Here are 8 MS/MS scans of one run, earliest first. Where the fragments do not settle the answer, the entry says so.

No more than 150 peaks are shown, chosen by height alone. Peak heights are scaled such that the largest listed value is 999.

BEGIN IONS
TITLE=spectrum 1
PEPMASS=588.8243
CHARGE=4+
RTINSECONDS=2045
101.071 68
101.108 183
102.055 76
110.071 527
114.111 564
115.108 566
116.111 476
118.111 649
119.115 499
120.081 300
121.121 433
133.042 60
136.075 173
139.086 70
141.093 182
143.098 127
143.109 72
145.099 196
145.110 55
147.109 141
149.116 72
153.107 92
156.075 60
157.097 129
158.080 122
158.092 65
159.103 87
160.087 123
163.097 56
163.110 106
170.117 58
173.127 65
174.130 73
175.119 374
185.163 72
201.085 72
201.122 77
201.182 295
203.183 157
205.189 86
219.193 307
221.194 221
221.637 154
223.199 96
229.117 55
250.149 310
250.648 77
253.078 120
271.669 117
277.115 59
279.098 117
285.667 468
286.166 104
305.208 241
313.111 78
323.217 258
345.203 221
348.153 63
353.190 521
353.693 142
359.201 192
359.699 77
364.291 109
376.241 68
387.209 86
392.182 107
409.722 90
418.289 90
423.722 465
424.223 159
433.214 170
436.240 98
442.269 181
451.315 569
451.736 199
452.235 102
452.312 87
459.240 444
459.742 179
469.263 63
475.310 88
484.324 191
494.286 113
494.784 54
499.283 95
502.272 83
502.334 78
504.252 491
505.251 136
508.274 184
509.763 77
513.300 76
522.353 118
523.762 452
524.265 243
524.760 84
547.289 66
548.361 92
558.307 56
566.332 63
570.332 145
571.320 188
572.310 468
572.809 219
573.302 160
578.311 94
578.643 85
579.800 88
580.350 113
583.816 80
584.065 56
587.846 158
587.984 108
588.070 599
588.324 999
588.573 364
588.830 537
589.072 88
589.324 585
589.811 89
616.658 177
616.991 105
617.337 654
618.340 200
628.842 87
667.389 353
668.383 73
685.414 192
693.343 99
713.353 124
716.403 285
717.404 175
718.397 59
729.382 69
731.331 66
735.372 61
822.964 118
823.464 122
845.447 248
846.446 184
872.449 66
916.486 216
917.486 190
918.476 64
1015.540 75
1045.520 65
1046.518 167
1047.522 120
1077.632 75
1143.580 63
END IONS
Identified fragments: immonium Q = 101.071, immonium E = 102.055, immonium H = 110.071, reporter ion = 114.111, reporter ion = 115.108, reporter ion = 116.111, reporter ion = 118.111, reporter ion = 119.115, reporter ion = 121.121, tag ion = 305.208, b1 = 376.241, b4 2+ = 387.209, y1 = 451.315, b5 2+ = 451.736, b5 2+ iso1 = 452.235, b6-H2O 2+ = 499.283, b6 2+ = 508.274, b2 = 513.300, b7 2+ = 572.310, b7 2+ iso1 = 572.809, y2 = 580.350, b8 2+ = 628.842, y3 = 667.389, b6 = 1015.540, b7 = 1143.580
Ranked matches:
- [iTRAQ8plex]-AHIM[Oxidation]EIQLN[Deamidated]GGTVSEK[iTRAQ8plex] | low, 60%
- [iTRAQ8plex]-AHIM[Oxidation]EIQLNGGTVSEK[iTRAQ8plex] isolated at M+1 | very low, 30%
Deamidation and a 13C precursor both add about 1 Da.
From protein: Ribosomal protein L3 (C7M84_022333, A0A3R7PW55)
Precursor neutral mass: 2351.268 Da

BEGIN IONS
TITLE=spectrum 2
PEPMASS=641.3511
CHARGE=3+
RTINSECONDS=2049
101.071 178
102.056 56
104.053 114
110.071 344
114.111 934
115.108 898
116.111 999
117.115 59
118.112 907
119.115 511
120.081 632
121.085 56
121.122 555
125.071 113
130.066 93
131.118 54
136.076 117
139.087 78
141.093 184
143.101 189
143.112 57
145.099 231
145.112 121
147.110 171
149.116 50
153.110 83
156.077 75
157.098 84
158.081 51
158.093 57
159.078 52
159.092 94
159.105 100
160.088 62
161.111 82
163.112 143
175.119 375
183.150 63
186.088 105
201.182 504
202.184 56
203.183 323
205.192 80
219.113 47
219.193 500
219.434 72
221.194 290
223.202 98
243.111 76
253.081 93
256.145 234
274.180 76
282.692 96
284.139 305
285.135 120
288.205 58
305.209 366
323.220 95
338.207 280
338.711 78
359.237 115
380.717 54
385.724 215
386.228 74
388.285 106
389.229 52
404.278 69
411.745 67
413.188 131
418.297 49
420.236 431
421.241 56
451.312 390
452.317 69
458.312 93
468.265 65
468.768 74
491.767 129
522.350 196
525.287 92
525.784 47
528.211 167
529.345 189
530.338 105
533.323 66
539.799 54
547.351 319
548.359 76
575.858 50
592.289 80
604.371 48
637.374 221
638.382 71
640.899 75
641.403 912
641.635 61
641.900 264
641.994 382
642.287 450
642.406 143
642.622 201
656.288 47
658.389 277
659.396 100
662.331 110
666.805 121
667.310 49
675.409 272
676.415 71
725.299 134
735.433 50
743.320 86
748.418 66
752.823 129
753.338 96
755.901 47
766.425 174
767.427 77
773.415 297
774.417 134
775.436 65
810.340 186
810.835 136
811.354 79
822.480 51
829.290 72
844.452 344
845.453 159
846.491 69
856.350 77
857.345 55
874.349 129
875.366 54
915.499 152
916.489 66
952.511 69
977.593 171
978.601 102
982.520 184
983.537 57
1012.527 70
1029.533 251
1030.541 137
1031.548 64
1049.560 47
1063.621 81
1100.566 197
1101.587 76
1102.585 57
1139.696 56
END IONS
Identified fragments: immonium Q = 101.071, immonium E = 102.056, reporter ion = 114.111, reporter ion = 115.108, reporter ion = 116.111, reporter ion = 117.115, reporter ion = 118.112, reporter ion = 119.115, reporter ion = 121.122, y1-NH3 = 158.093, y1 = 175.119, b2 2+ = 274.180, y2 = 288.205, b3 2+ = 338.207, b3 2+ iso1 = 338.711, y3 = 359.237, b4 2+ = 411.745, y4 = 458.312, y5 = 529.345, b7 2+ = 539.799, b2 = 547.351, b2 iso1 = 548.359, y6 = 658.389, y6 iso1 = 659.396, b3 = 675.409, b3 iso1 = 676.415, y7 = 773.415, y7 iso1 = 774.417, b4 = 822.480, y8 = 844.452, y8 iso1 = 845.453, y9 = 915.499, y10 = 1029.533, y10 iso1 = 1030.541, y10 iso2 = 1031.548, y11 = 1100.566
Ranked matches:
- K[iTRAQ8plex]NQFANAADEAVAIR | high, 90%
- [iTRAQ8plex]-KNQFANAADEAVAIR | very low, 5%
The fragments leave the site open.
Precursor mass error: -0.5 ppm
Explained intensity: 38%
Cleavages seen: 13 of 14
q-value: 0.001
Precursor neutral mass: 1921.031 Da
Order not shown by the fragments: K1-N2

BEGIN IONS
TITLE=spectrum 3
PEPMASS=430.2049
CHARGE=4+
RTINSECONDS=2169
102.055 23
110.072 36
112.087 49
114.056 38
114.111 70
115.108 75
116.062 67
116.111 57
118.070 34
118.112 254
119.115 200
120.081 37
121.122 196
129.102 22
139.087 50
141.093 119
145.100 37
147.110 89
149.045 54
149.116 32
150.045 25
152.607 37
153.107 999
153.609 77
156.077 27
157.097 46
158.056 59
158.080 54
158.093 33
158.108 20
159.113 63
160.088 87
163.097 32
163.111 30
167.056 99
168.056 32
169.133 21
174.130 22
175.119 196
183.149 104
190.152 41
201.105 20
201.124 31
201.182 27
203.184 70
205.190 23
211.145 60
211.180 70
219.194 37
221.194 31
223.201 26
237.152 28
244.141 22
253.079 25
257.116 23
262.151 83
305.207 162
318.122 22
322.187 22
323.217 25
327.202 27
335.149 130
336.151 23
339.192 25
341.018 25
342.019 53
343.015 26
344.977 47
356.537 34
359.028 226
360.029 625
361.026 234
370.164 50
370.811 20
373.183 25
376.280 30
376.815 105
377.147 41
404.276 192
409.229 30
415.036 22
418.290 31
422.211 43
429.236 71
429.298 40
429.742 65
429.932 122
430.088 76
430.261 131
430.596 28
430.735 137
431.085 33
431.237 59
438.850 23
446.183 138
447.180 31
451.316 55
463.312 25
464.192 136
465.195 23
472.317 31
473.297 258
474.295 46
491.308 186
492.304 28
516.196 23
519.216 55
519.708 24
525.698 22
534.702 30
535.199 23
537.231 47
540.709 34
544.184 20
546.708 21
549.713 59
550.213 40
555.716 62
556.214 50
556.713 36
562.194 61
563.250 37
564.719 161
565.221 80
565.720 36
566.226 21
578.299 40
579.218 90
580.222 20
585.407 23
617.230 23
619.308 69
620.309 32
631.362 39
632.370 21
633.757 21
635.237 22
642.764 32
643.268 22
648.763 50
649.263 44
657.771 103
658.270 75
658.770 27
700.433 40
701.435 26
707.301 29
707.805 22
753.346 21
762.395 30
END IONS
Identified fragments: immonium E = 102.055, immonium R-NH3 = 112.087, reporter ion = 114.111, reporter ion = 115.108, reporter ion = 116.111, reporter ion = 118.112, reporter ion = 119.115, reporter ion = 121.122, y1-NH3 = 158.093, y1 = 175.119, y2-NH3 = 318.122, y2 = 335.149, y2 iso1 = 336.151, b1 = 404.276, y3-H2O = 446.183, a2 = 463.312, y3 = 464.192, y3 iso1 = 465.195, b2-H2O = 473.297, b2 = 491.308, y8 2+ = 516.196, y9-H2O 2+ = 555.716, y9-H2O 2+ iso1 = 556.214, y9-H2O 2+ iso2 = 556.713, y4-NH3 = 562.194, y9 2+ = 564.719, y9 2+ iso1 = 565.221, y9 2+ iso2 = 565.720, y9 2+ iso3 = 566.226, y4 = 579.218, y4 iso1 = 580.222, y11-H2O 2+ = 648.763, y11-H2O 2+ iso1 = 649.263, y11 2+ = 657.771, y11 2+ iso1 = 658.270, y11 2+ iso2 = 658.770
Ranked matches:
- [iTRAQ8plex]-VSVPIVSDDEC[Carbamidomethyl]R + a calcium ion in place of two protons (+37.947 Da) (site open) | high, 90%
Precursor neutral mass: 1716.790 Da

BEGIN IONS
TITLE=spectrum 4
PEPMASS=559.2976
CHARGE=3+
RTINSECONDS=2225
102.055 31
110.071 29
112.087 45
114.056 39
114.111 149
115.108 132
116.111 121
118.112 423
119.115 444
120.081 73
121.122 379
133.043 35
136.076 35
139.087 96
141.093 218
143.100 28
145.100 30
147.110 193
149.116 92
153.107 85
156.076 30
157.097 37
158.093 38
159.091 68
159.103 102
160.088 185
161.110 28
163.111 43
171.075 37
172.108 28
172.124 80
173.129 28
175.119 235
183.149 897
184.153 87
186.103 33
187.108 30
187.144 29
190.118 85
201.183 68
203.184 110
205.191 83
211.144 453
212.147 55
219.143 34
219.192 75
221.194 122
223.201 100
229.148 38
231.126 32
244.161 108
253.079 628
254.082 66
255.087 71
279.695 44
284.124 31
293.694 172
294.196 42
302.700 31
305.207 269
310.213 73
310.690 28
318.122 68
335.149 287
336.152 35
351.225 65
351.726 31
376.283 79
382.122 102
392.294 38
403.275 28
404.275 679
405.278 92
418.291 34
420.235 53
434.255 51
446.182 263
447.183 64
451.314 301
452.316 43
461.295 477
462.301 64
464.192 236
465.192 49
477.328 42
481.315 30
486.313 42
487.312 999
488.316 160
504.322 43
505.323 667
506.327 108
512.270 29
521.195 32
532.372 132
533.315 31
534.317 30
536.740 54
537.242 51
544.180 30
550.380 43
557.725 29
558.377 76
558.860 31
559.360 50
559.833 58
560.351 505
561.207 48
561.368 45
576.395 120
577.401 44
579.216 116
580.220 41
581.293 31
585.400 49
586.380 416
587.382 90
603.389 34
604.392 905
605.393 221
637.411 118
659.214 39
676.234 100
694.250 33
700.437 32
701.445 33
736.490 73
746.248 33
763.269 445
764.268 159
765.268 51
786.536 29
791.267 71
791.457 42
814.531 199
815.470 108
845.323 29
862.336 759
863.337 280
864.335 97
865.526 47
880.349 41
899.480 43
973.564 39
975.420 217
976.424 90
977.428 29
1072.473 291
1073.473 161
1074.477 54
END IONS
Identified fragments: immonium E = 102.055, immonium R-NH3 = 112.087, reporter ion = 114.111, reporter ion = 115.108, reporter ion = 116.111, reporter ion = 118.112, reporter ion = 119.115, reporter ion = 121.122, immonium C(cam) = 133.043, y1-NH3 = 158.093, y1 = 175.119, int. PI-CO = 183.149, int. PI-CO iso1 = 184.153, int. VS = 187.108, int. PI = 211.144, int. PI iso1 = 212.147, int. VPI = 310.213, y2-NH3 = 318.122, y2 = 335.149, y2 iso1 = 336.152, a1 = 376.283, y3-H2O = 446.182, y3-H2O iso1 = 447.183, y3 = 464.192, y3 iso1 = 465.192, a2 = 477.328, b2-H2O = 487.312, b2-H2O iso1 = 488.316, b2 = 505.323, b2 iso1 = 506.327, int. PIVSD = 512.270, y9 2+ = 536.740, y9 2+ iso1 = 537.242, y4-NH3 = 544.180, y4 = 561.207, a3 = 576.395, a3 iso1 = 577.401, b3-H2O = 586.380, b3-H2O iso1 = 587.382, b3 = 604.392, b3 iso1 = 605.393, y5-NH3 = 659.214, y5 = 676.234, b4 = 701.445, y6-NH3 = 746.248, y6 = 763.269, y6 iso1 = 764.268, y6 iso2 = 765.268, a5 = 786.536, b5 = 814.531, y7 = 862.336, y7 iso1 = 863.337, y7 iso2 = 864.335, y8 = 975.420, y8 iso1 = 976.424, y8 iso2 = 977.428, y9 = 1072.473, y9 iso1 = 1073.473, y9 iso2 = 1074.477
Ranked matches:
- [iTRAQ8plex]-VTVPIVSDD[Dehydrated]EC[Carbamidomethyl]R | low, 50%
- [iTRAQ8plex]-VTVPIVSD[Dehydrated]DEC[Carbamidomethyl]R | very low, 20%
- [iTRAQ8plex]-VTVPIVS[Dehydrated]DDEC[Carbamidomethyl]R | very low, 15%
The fragments leave the site open.
Precursor neutral mass: 1674.871 Da

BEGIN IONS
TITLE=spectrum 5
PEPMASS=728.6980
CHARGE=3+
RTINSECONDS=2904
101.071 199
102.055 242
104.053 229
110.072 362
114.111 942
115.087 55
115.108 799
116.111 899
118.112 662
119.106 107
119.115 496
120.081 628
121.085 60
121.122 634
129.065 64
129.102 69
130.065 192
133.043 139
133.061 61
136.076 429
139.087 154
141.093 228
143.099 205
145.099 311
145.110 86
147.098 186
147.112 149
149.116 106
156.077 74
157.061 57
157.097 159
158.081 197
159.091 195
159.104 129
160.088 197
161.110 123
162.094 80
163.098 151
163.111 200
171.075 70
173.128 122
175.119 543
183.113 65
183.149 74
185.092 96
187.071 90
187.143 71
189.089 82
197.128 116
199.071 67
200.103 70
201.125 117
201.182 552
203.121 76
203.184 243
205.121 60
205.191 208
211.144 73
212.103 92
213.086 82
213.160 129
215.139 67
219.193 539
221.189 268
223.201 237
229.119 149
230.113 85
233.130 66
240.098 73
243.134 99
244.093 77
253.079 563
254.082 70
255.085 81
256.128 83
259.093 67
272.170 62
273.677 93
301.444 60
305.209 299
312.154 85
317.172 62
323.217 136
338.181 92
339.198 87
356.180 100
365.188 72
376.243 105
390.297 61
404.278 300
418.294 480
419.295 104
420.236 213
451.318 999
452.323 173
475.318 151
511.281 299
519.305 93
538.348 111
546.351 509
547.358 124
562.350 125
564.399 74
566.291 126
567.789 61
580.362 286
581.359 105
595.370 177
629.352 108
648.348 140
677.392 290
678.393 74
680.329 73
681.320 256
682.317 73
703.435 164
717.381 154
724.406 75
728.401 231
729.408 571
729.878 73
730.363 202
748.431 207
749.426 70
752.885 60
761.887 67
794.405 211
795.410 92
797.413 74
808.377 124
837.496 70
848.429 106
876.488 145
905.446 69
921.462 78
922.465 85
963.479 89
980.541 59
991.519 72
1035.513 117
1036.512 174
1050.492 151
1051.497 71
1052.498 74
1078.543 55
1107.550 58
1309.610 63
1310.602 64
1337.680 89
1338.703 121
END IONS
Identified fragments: immonium Q = 101.071, immonium M = 104.053, reporter ion = 114.111, reporter ion = 115.108, reporter ion = 116.111, reporter ion = 118.112, reporter ion = 119.106, reporter ion = 119.115, reporter ion = 121.122, immonium Y = 136.076, y1 = 175.119, tag ion = 305.209, y2 = 338.181, a1 = 390.297, b1 = 418.294, b1 iso1 = 419.295, b2 = 546.351, b2 iso1 = 547.358, y4 = 566.291, b3 = 677.392, b3 iso1 = 678.393, y5 = 680.329, b4 = 748.431, b5 = 876.488, y7 = 921.462, y7 iso1 = 922.465, y8 = 1035.513, b7 = 1078.543
Ranked matches:
- [iTRAQ8plex]-LQMAQSDANQINN[Deamidated]LYR | high, 90%
Precursor mass error: -10.3 ppm
Explained intensity: 33%
Cleavages seen: 12 of 15
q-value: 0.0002
Precursor neutral mass: 2183.072 Da
Order not shown by the fragments: S6-D7, Q10-I11, N13-L14

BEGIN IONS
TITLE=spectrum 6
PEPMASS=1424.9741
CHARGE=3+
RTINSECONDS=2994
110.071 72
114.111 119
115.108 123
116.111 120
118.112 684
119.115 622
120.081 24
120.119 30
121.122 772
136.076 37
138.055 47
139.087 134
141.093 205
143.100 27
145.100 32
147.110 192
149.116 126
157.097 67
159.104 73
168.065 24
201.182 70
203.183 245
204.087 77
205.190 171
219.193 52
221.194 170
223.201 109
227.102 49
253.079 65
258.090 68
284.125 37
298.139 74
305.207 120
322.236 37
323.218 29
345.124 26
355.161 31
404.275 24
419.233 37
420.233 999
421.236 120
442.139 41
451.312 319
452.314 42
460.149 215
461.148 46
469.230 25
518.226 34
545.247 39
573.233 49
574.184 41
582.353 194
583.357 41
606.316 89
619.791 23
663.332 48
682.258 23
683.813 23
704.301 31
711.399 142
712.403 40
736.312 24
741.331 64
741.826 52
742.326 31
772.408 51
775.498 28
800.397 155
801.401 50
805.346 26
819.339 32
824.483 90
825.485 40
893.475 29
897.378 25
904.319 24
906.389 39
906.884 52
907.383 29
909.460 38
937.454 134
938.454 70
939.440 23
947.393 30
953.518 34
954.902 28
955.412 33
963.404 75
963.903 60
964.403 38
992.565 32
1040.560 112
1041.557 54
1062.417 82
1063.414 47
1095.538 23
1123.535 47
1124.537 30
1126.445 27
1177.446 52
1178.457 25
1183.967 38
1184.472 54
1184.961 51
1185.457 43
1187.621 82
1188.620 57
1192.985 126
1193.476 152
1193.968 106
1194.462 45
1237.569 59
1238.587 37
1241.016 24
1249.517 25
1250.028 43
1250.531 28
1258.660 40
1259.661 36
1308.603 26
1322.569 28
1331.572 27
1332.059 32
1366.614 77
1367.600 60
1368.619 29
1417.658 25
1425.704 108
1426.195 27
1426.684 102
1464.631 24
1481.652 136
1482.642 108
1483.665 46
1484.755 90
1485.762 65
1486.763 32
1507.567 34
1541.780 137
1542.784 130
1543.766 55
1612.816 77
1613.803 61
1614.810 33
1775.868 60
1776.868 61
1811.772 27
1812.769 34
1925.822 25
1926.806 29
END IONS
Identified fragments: immonium H = 110.071, reporter ion = 114.111, reporter ion = 115.108, reporter ion = 116.111, reporter ion = 118.112, reporter ion = 119.115, reporter ion = 120.119, reporter ion = 121.122, immonium Y = 136.076, int. PE = 227.102, int. PC[Carbamidomethyl] = 258.090, int. GPE = 284.125, int. PEA = 298.139, int. PC[Carbamidomethyl]S = 345.124, int. AGPE = 355.161, b1 = 420.233, b1 iso1 = 421.236, y1 = 451.312, y1 iso1 = 452.314, int. PC[Carbamidomethyl]SD = 460.149, int. PC[Carbamidomethyl]SD iso1 = 461.148, b5 2+ = 469.230, int. WGHH = 518.226, int. PC[Carbamidomethyl]SDI = 573.233, y2 = 582.353, y2 iso1 = 583.357, b2 = 606.316, b3 = 663.332, b8 2+ = 683.813, y3 = 711.399, y3 iso1 = 712.403, b9 2+ = 741.331, b9 2+ iso1 = 741.826, b9 2+ iso2 = 742.326, b4 = 800.397, b4 iso1 = 801.401, b11 2+ = 805.346, y4 = 824.483, y4 iso1 = 825.485, b13-H2O 2+ = 897.378, b13 2+ = 906.389, b13 2+ iso1 = 906.884, b13 2+ iso2 = 907.383, a5 = 909.460, b5 = 937.454, b5 iso1 = 938.454, y5 = 953.518, b14-NH3 2+ = 954.902, b14 2+ = 963.404, b14 2+ iso1 = 963.903, b14 2+ iso2 = 964.403, y6 = 1040.560, y6 iso1 = 1041.557, a6 = 1095.538, b6 = 1123.535, b6 iso1 = 1124.537, b17-H2O 2+ = 1126.445, b18-H2O 2+ = 1183.967, b18-H2O 2+ iso1 = 1184.472, y7 = 1187.621, y7 iso1 = 1188.620, b18 2+ = 1192.985, b7 = 1237.569, b19-NH3 2+ = 1241.016, b19 2+ = 1249.517, b19 2+ iso1 = 1250.028, b19 2+ iso2 = 1250.531, y8 = 1258.660, y8 iso1 = 1259.661, b8 = 1366.614, b9-NH3 = 1464.631, b9 = 1481.652, y10 = 1484.755, y10 iso1 = 1485.762, y10 iso2 = 1486.763, y11 = 1541.780, y11 iso1 = 1542.784, y12 = 1612.816, y13 = 1775.868, y13 iso1 = 1776.868, b13 = 1811.772, b13 iso1 = 1812.769, b14 = 1925.822
Ranked matches:
- [iTRAQ8plex]-N[Deamidated]WGHHWNEN[Deamidated]GASDNPC[Carbamidomethyl]SDIYAGPEAFSEIEMK[iTRAQ8plex] | high, 95%
Precursor mass error: -1.1 ppm
Explained intensity: 67%
Cleavages seen: 25 of 31
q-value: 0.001
Precursor neutral mass: 4271.900 Da
Order not shown by the fragments: G10-A11, S12-D13, P15-D18, P23-E24

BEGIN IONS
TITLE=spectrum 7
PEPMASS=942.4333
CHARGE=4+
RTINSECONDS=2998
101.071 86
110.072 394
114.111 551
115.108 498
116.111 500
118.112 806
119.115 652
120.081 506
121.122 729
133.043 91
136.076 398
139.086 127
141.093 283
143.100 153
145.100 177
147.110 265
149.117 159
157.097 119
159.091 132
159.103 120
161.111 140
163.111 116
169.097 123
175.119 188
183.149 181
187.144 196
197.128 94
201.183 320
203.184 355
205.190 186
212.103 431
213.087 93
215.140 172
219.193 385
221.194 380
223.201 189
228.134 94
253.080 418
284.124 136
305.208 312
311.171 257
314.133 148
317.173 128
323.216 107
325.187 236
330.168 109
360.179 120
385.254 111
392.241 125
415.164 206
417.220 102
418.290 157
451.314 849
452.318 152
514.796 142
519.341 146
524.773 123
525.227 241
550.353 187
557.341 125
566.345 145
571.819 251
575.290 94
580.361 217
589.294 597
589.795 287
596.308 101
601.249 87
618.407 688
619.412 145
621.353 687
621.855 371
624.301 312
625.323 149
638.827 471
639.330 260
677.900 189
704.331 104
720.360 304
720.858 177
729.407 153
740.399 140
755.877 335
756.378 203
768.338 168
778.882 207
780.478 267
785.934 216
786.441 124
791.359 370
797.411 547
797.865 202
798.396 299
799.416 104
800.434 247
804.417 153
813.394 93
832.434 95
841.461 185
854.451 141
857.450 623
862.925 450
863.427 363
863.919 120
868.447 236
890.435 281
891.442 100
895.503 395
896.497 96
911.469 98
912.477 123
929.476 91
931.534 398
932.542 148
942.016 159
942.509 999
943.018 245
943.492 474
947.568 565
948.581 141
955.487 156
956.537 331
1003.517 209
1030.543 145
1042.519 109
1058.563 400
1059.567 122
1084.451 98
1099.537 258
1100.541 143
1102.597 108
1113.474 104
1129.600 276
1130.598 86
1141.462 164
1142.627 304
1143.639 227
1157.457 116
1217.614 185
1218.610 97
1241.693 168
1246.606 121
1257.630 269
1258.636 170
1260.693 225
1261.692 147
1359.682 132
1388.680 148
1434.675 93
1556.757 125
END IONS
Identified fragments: reporter ion = 114.111, reporter ion = 115.108, reporter ion = 116.111, reporter ion = 118.112, reporter ion = 119.115, reporter ion = 121.122, immonium C(cam) = 133.043, immonium Y = 136.076, b1 = 392.241, y1 = 451.314, y1 iso1 = 452.318, y2 = 580.361, a3 = 625.323, y3 = 740.399, b4 = 768.338, y4 = 797.411, y5 = 868.447, y6 = 955.487, y7 = 1042.519, b8 = 1084.451, y8 = 1099.537, y8 iso1 = 1100.541, a9 = 1113.474, b9 = 1141.462, y9 = 1246.606, y11 = 1434.675
Ranked matches:
- [iTRAQ8plex]-STC[Carbamidomethyl]N[Deamidated]GDSGGPLNLNGM[Oxidation]TYGITSFGSSAGC[Carbamidomethyl]EK[iTRAQ8plex] isolated at M+2 | high, 85%
Explained intensity: 22%
Cleavages seen: 14 of 30
Precursor neutral mass: 3765.704 Da (M+2 peak)
Order not shown by the fragments: T2-N4, G5-G8, P10-I20, T21-S22

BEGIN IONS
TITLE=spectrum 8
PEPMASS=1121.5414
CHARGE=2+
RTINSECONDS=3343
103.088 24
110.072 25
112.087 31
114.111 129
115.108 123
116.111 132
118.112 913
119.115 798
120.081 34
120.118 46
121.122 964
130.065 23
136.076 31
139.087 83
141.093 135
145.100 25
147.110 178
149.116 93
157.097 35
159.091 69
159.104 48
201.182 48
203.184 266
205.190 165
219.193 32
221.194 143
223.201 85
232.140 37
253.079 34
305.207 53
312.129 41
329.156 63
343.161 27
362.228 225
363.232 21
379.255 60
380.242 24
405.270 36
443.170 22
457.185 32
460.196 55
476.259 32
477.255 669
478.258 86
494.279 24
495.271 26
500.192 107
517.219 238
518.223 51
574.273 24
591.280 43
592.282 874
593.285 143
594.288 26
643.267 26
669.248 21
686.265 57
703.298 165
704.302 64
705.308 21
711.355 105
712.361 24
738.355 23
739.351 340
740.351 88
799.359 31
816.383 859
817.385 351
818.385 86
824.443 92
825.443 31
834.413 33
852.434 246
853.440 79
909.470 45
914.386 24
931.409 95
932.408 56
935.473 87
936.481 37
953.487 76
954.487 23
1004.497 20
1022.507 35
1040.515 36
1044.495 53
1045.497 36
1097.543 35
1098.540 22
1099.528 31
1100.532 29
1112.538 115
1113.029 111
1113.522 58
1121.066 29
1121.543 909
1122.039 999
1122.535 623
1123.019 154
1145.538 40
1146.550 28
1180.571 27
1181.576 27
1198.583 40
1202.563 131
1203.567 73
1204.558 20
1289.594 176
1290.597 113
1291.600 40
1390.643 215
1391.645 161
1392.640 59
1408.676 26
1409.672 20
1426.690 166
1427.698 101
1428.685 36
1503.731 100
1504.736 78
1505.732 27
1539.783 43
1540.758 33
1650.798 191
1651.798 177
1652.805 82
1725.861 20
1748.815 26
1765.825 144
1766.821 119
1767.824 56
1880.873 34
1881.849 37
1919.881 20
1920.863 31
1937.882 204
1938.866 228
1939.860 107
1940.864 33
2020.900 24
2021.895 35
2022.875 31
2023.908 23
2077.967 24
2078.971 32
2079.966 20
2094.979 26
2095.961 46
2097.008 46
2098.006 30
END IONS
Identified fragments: immonium R-NH3 = 112.087, reporter ion = 114.111, reporter ion = 115.108, reporter ion = 116.111, reporter ion = 118.112, reporter ion = 119.115, reporter ion = 120.118, reporter ion = 121.122, immonium W = 159.091, y2 = 232.140, y3-NH3 = 312.129, y3 = 329.156, b1 = 362.228, b1 iso1 = 363.232, y4-NH3 = 443.170, y4 = 460.196, b2 = 477.255, b2 iso1 = 478.258, y5-NH3 = 500.192, y5 = 517.219, y5 iso1 = 518.223, b3-H2O = 574.273, b3 = 592.282, b3 iso1 = 593.285, b3 iso2 = 594.288, y6-NH3 = 686.265, y6 = 703.298, y6 iso1 = 704.302, y6 iso2 = 705.308, b4 = 739.351, b4 iso1 = 740.351, y7-NH3 = 799.359, y7 = 816.383, y7 iso1 = 817.385, y7 iso2 = 818.385, a5 = 824.443, a5 iso1 = 825.443, b5 = 852.434, b5 iso1 = 853.440, y8-NH3 = 914.386, y8 = 931.409, y8 iso1 = 932.408, b6-H2O = 935.473, b6-H2O iso1 = 936.481, b6 = 953.487, b6 iso1 = 954.487, b7-H2O = 1022.507, b7 = 1040.515, y9 = 1044.495, y9 iso1 = 1045.497, b8 = 1097.543, b8 iso1 = 1098.540, prec-H2O 2+ = 1112.538, prec 2+ = 1121.543, prec 2+ iso1 = 1122.039, prec 2+ iso2 = 1122.535, y10 = 1145.538, y10 iso1 = 1146.550, b9-H2O = 1180.571, b9-H2O iso1 = 1181.576, b9 = 1198.583, y11 = 1202.563, y11 iso1 = 1203.567, y12 = 1289.594, y12 iso1 = 1290.597, y12 iso2 = 1291.600, y13 = 1390.643, y13 iso1 = 1391.645, y13 iso2 = 1392.640, b11-H2O = 1408.676, b11-H2O iso1 = 1409.672, b11 = 1426.690, b11 iso1 = 1427.698, y14 = 1503.731, y14 iso1 = 1504.736, y14 iso2 = 1505.732, b12 = 1539.783, y15 = 1650.798, y15 iso1 = 1651.798, y15 iso2 = 1652.805, b13 = 1725.861, y16-NH3 = 1748.815, y16 = 1765.825, y16 iso1 = 1766.821, y16 iso2 = 1767.824, y17 = 1880.873
Ranked matches:
- [iTRAQ8plex]-GDDFLTSGTLDLWGMN[Ammonia-loss]GR | moderate, 75%
Precursor neutral mass: 2241.068 Da

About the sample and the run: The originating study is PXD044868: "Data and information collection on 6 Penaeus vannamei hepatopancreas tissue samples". organism=Penaeus vannamei. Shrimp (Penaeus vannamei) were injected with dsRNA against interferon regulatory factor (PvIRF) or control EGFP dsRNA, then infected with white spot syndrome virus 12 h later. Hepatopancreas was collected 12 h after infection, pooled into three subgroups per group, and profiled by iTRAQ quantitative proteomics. Experimental condition: material: hepatopancreas; treatment: white spot syndrome virus infection; time: 12 h post infection. Peptides were produced with trypsin as the protease. The instrument in this experiment was Q Exactive HF.